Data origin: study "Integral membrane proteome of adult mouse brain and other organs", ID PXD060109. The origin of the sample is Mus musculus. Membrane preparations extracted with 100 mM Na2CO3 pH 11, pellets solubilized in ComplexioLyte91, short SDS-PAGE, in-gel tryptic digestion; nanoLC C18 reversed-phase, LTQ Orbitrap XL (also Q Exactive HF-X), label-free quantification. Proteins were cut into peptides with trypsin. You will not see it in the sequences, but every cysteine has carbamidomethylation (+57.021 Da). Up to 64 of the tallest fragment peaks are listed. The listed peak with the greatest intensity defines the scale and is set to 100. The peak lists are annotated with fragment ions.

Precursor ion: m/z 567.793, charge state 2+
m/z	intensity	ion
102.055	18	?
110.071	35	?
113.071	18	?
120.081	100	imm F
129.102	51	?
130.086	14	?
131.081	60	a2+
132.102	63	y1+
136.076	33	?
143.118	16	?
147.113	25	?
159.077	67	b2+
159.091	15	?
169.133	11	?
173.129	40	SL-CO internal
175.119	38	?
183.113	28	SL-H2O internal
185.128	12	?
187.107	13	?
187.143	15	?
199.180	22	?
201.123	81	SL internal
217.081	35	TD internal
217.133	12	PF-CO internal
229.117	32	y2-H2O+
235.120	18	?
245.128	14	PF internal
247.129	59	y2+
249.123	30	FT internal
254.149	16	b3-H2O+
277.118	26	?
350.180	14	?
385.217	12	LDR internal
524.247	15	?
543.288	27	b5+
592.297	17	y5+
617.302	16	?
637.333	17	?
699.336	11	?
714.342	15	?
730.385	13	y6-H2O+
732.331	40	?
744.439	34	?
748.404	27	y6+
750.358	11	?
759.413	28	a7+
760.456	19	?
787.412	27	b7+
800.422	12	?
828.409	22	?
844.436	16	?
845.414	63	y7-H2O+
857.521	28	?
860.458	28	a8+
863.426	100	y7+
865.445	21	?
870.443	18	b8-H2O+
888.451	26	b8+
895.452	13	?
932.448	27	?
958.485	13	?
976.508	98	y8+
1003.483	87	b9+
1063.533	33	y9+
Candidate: ASLDRPFTDL
ID confidence: 0.99
PTMs: none; Chemical formula: C50H79N13O17; Calculated mass: 1133.5717 Da; Matched intensity: 63%; Bonds covered: 8 of 9; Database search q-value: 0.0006; Source protein: Dolichyl-diphosphooligosaccharide--protein glycosyltransferase subunit 2 (Rpn2, Q9DBG6); Location: 39-48; Species: Mus musculus; Neutral mass: 1133.571 Da; Termini: one end was not made by the enzyme